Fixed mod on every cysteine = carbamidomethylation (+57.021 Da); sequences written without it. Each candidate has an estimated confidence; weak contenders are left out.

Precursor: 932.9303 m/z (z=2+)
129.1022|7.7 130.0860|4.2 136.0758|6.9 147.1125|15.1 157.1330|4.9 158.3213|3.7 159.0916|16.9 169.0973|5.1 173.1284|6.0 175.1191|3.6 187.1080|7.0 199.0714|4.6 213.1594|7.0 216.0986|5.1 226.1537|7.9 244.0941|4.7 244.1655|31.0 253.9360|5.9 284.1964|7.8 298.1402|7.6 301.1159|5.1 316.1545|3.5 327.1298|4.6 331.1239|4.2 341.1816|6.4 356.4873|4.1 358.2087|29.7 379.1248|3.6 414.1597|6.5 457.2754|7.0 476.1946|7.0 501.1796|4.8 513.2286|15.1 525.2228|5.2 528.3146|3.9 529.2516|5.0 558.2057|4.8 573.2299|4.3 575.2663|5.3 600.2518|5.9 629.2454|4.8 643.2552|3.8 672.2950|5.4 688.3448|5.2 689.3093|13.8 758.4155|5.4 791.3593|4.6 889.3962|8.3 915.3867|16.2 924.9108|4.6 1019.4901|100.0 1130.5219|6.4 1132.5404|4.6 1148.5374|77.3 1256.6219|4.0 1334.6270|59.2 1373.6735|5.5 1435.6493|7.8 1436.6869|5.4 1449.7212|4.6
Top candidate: VSENTWESPFCAVNPK
Assignment confidence: secure
Explained intensity: 74%; Cleavages seen: 12 of 15; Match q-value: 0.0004; Taxon: Nematostella vectensis; Neutral mass: 1863.846 Da
Annotated peaks:
mz,ion
129.1022,y1-H2O
130.0860,y1-NH3
147.1125,y1
159.0916,imm(W)
169.0973,b2-H2O
187.1080,b2
216.0986,internal NT
226.1537,y2-H2O
244.0941,internal EN
244.1655,y2
298.1402,b3-H2O
316.1545,b3
331.1239,internal SEN
341.1816,y3-NH3
358.2087,y3
457.2754,y4
476.1946,internal PFCA
513.2286,b5-H2O
528.3146,y5
575.2663,internal PFCAV
688.3448,y6
689.3093,internal PFCAVN
915.3867,b8-H2O
1019.4901,y9
1130.5219,y10-H2O
1148.5374,y10
1334.6270,y11
1435.6493,y12

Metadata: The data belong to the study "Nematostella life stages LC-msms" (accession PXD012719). Organism of origin: Nematostella vectensis. The proteins underwent trypsin digestion. MS/MS acquired on Q Exactive. Fragments with a clear isotope pattern were recalculated as singly charged ions.